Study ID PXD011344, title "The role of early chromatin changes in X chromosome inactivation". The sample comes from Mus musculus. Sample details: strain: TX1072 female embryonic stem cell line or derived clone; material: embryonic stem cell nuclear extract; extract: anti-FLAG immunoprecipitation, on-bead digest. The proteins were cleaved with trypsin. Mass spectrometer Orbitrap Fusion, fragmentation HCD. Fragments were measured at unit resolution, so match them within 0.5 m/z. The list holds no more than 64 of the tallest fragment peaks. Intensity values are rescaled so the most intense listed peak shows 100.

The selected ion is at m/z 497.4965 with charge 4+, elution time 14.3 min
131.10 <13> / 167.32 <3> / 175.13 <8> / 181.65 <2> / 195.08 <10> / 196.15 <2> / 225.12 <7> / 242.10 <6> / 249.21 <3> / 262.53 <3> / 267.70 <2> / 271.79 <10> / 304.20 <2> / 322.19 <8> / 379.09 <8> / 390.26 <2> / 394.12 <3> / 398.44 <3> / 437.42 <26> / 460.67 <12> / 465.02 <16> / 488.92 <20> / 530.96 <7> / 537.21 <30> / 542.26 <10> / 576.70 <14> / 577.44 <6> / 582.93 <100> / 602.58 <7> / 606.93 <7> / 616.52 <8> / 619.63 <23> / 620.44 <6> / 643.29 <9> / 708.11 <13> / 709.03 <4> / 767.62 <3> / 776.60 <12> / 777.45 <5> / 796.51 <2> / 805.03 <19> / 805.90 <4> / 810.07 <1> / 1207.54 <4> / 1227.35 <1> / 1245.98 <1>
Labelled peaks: y1 +R 175.13, y2 +E 304.20, y4 +HT 542.26, y4^2+ 271.79, y5 +T 643.29, y5^2+ 322.19, y9^2+ 606.93, y11^2+ +SD 708.11, y12^2+ +H 776.60, y13^2+ +G 805.03, y13^3+ 537.21, y14^3+ +H 582.93, b2 +LQ 242.10, b10^2+ 616.52, y10-H2O^3+ 437.42, y14-H2O^3+ 576.70, b2-NH3 225.12, y15-H2O^3+ or y15-NH3^3+ 619.63
Candidate peptides:
1. LQHGHSDRYHLTHTER	almost certain, 99%
PTMs: none
Share of listed intensity explained: 67%
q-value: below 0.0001
Observed mass: 1985.957 Da